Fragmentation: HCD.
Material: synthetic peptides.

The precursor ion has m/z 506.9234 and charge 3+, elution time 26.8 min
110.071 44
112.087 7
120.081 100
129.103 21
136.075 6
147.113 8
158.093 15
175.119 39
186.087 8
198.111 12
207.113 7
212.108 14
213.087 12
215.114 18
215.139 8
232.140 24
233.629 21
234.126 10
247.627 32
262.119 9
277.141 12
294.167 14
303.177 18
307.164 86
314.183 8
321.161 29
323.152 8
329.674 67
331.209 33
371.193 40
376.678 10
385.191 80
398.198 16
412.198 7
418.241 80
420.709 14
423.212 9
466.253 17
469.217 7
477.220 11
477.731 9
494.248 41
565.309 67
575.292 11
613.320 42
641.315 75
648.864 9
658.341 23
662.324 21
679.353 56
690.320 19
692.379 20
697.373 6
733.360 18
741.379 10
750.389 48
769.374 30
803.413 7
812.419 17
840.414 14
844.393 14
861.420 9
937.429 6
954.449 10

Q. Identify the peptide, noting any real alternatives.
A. HREAFQANFSVGR
Match confidence: 99%

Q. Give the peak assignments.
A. 175.119 y1; 232.140 y2; 331.209 y3; 418.241 y4; 565.309 y5; 679.353 y6; 750.389 y7; 294.167 b2; 423.212 b3; 212.108 b3(2+); 494.248 b4; 247.627 b4(2+); 641.315 b5; 321.161 b5(2+); 769.374 b6; 385.191 b6(2+); 840.414 b7; 420.709 b7(2+); 954.449 b8; 477.731 b8(2+); 158.093 y1-NH3; 215.114 y2-NH3; 314.183 y3-NH3; 662.324 y6-NH3; 733.360 y7-NH3; 861.420 y8-NH3; 277.141 b2-NH3; 477.220 b4-NH3; 376.678 b6-NH3(2+); 412.198 b7-NH3(2+); 937.429 b8-NH3; 469.217 b8-NH3(2+); 466.253 a4; 613.320 a5; 741.379 a6; 812.419 a7; 186.087 int. AN; 234.126 int. NF-CO; 262.119 int. NF; 110.071 imm H; 112.087 imm R-NH3; 120.081 imm F

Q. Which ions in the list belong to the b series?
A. b2, b3, b4, b5, b6, b7 and b8.

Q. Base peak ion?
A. The ion imm F gives the peak at m/z 120.081; it corresponds to the immonium ion of phenylalanine.

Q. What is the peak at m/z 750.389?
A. m/z 750.389 is assigned as y7, that is, the last 7 residues (ANFSVGR), charge 1+.